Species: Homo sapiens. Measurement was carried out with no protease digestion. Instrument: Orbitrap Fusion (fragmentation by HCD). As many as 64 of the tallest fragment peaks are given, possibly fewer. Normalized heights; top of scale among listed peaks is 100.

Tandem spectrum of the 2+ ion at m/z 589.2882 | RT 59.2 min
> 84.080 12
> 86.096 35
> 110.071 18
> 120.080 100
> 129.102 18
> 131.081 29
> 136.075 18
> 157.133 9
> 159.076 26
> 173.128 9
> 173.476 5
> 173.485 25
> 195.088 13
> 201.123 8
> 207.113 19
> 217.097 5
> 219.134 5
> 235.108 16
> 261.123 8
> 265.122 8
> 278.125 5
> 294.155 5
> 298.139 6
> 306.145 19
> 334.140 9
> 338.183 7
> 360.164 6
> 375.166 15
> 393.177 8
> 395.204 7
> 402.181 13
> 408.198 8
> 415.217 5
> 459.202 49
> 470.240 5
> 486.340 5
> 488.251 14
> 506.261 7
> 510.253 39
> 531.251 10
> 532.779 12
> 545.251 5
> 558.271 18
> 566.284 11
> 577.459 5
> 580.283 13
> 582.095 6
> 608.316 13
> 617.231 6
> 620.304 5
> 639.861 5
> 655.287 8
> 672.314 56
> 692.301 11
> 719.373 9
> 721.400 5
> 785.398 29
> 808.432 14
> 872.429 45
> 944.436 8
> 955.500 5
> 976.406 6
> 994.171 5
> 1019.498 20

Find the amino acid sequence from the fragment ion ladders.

At charge 2+, a precursor m/z of 589.2882 gives a neutral mass of 1176.562 Da.

y ladder, starting at 19.018 for water plus a proton, read from the C-terminus:
y2 265.122: +246.104 = a gap that could be M(+15.99) + V
y3 402.181: +137.059 = H
y4 459.202: +57.021 = G
y5 558.271: +99.069 = V
y6 672.314: +114.043 = N
y7 785.398: +113.084 = L/I
y8 872.429: +87.031 = S
y9 1019.498: +147.069 = F
Last y -> MH+ (whole peptide): 158.07 = a gap that could be A + S, or G + T

b-ion series, N-terminus onward, starting at 1.007 (a proton):
b2 159.076: +158.069 = a gap that could be A + S, or G + T
b3 306.145: +147.069 = F
b4 393.177: +87.032 = S
b5 506.261: +113.084 = L/I
b6 620.304: +114.043 = N
b7 719.373: +99.069 = V

Partial sequence: [158.069]FSLNVGH[246.104]. L stands for leucine or isoleucine, which have the same mass.

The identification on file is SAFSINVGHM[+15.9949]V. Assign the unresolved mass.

- SA: calculated 158.069, observed 158.069
- M[+15.9949]V: calculated 246.104, observed 246.104
Peptide mass: 1176.560 Da (calculated).

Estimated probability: 99%
Peak assignments:
  265.122 y(2)
  402.181 y(3)
  459.202 y(4)
  558.271 y(5)
  672.314 y(6)
  785.398 y(7)
  872.429 y(8)
  1019.498 y(9)
  510.253 y(9)²⁺
  159.076 b(2)
  306.145 b(3)
  393.177 b(4)
  506.261 b(5)
  620.304 b(6)
  719.373 b(7)
  201.123 y(2)-CH4SO
  338.183 y(3)-CH4SO
  395.204 y(4)-CH4SO
  608.316 y(6)-CH4SO
  655.287 y(6)-NH3
  721.400 y(7)-CH4SO
  808.432 y(8)-CH4SO
  955.500 y(9)-CH4SO
  375.166 b(4)-H2O
  488.251 b(5)-H2O
  131.081 a(2)
  580.283 prec-H2O²⁺
  195.088 GH internal
  207.113 FS-CO internal
  217.097 FS-H2O internal
  235.108 FS internal
  294.155 VGH internal
  408.198 NVGH internal
  86.096 immonium L/I
  110.071 immonium H
  120.080 immonium F